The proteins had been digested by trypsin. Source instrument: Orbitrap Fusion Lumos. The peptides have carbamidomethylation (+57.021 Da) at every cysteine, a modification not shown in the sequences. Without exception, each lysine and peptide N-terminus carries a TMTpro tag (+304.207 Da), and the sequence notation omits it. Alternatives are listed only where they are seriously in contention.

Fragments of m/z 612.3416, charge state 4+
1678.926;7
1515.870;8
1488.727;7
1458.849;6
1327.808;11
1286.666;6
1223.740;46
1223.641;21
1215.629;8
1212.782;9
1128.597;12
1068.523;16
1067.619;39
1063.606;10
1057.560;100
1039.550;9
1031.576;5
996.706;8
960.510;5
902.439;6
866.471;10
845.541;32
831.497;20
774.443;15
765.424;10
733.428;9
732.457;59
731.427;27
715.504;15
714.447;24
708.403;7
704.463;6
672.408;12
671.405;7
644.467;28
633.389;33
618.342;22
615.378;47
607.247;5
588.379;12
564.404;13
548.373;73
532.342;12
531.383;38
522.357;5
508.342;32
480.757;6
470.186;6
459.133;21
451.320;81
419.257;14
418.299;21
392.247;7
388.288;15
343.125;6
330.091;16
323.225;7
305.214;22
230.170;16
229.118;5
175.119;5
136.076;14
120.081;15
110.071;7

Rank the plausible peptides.
1. NLTVILSDASAPGEGEHK	secure

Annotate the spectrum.
1057.56: y7, 451.32: y1, 732.46: b4, 615.38: b3-H2O, 633.39: b3, 845.54: b5, 714.45: b4-H2O, 305.21: cleaved tag, 774.44: y4, 419.26: b1, 588.38: y2, 1128.60: y8, 532.34: b2, 1039.55: y7-H2O, 1215.63: y9, 110.07: imm. H, 1488.73: y12, 470.19: int. PGEGE, 480.76: y6^2+, 1286.67: y10, 704.46: a4, 607.25: int. PGEGEH, 960.51: y6

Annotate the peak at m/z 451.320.
Peak m/z 451.320 -> y1: the last residue (K), charge 1+.